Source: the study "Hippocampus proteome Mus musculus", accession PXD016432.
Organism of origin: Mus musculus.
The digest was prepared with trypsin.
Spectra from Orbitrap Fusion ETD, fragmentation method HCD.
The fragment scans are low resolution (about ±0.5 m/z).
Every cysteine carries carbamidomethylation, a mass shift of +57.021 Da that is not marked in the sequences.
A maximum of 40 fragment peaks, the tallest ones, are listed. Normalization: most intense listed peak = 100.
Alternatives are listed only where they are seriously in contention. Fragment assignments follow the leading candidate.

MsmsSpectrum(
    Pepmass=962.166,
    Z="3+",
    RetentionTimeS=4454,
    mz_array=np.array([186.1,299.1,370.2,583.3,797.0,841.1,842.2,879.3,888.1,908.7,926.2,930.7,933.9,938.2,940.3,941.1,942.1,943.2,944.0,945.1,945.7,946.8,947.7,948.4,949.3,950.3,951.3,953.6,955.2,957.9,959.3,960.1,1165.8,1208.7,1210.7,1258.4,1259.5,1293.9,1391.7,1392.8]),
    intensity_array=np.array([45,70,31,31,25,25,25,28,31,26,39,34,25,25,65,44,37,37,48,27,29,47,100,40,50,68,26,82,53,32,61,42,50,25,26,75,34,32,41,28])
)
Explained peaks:
| m/z | ion |
|---|---|
| 1165.8 | y11 |
| 583.3 | y11++ |
| 1391.7 | y13 +PE |
| 1258.4 | y24++ |
| 1293.9 | y25++ +A |
| 186.1 | b2 +[Carbamyl]-AA |
| 299.1 | b3 +L |
| 370.2 | b4 +A |
| 1392.8 | y13 M+1 |
Peptide: [Carbamyl]-AALAGGTTMIIDHVVPEPGSSLLTSFEK 40%; else none of these 60%